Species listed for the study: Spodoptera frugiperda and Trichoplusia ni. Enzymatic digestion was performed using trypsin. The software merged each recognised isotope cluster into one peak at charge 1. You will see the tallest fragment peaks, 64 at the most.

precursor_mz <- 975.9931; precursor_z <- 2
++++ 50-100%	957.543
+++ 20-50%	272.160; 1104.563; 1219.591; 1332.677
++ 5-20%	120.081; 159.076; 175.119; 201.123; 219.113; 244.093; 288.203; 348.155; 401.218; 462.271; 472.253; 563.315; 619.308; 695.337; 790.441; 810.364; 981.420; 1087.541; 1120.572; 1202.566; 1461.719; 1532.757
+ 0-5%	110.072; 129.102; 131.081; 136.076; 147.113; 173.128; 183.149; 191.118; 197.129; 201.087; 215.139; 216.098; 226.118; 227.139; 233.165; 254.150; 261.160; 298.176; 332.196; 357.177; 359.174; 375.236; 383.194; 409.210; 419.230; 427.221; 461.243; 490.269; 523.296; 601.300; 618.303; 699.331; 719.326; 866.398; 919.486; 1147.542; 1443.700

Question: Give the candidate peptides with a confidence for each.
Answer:
#1 SALFAEIN[Deamidated]QGENITSSLR 99%

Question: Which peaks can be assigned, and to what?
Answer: 120.081 [imm. F] | 131.081 [a2] | 159.076 [b2] | 173.128 [int. SL-CO] | 175.119 [y1] | 191.118 [int. FA-CO] | 197.129 [int. IT-H2O] | 201.087 [int. AE] | 201.123 [int. SL] | 215.139 [int. IT] | 216.098 [int. N[Deamidated]Q-CO] | 219.113 [int. FA] | 233.165 [int. LF-CO] | 244.093 [int. N[Deamidated]Q] | 254.150 [b3-H2O] | 261.160 [int. LF] | 272.160 [b3] | 288.203 [y2] | 332.196 [int. ALF] | 348.155 [int. FAE] | 357.177 [int. IN[Deamidated]Q] | 375.236 [y3] | 401.218 [b4-H2O] | 419.230 [b4] | 461.243 [int. LFAE] | 462.271 [y4] | 472.253 [b5-H2O] | 490.269 [b5] | 563.315 [y5] | 601.300 [b6-H2O] | 619.308 [b6] | 790.441 [y7] | 919.486 [y8] | 1087.541 [y10-NH3] | 1104.563 [y10] | 1202.566 [y11-NH3] | 1219.591 [y11] | 1332.677 [y12] | 1443.700 [y13-H2O] | 1461.719 [y13] | 1532.757 [y14]

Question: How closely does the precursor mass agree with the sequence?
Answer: Taking 975.9920 as the calculated m/z, the error equals +1.1 ppm.

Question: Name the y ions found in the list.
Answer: y1, y2, y3, y4, y5, y7, y8, y10, y11, y12, y13 and y14.

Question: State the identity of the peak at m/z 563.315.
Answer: mz=563.315; ion=y5; description=the last 5 residues (TSSLR), charge 1+

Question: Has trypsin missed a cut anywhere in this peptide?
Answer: Zero missed sites.